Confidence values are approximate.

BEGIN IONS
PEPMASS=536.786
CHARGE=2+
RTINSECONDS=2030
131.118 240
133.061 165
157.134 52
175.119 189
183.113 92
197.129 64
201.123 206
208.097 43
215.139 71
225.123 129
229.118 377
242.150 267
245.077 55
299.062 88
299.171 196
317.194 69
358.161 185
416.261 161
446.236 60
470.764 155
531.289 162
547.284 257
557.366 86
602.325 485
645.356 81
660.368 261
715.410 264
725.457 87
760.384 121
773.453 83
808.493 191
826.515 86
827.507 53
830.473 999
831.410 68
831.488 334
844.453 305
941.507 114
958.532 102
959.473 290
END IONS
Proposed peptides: {"LDELADQLR": "99%"}
Molecular formula: C45H77N13O17
Matched intensity: 36%
Bond coverage: 7 of 8
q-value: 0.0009
Peak assignments: y1 = 175.119; a2 = 201.123; b2 = 229.118; b3 = 358.161; y3 = 416.261; y4 = 531.289; y5 = 602.325; y6 = 715.410; y7 = 844.453; y8 = 959.473
Likely co-fragmented peptide: IQGLLTEAAR/2 at m/z 536.31, with b2 = 242.150; b3 = 299.171; y3 = 317.194; y4 = 446.236; y5 = 547.284; y6 = 660.368; y7 = 773.453; y8 = 830.473; y9 = 958.532

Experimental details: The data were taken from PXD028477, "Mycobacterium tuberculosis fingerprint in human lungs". Species listed for the study: Homo sapiens and Mycobacterium tuberculosis H37Rv. Experimental condition: material: exhaled breath condensate; extract: total protein, trypsin digest. Enzymatic digestion was performed using trypsin. Mass spectrometer: Q Exactive HF-X.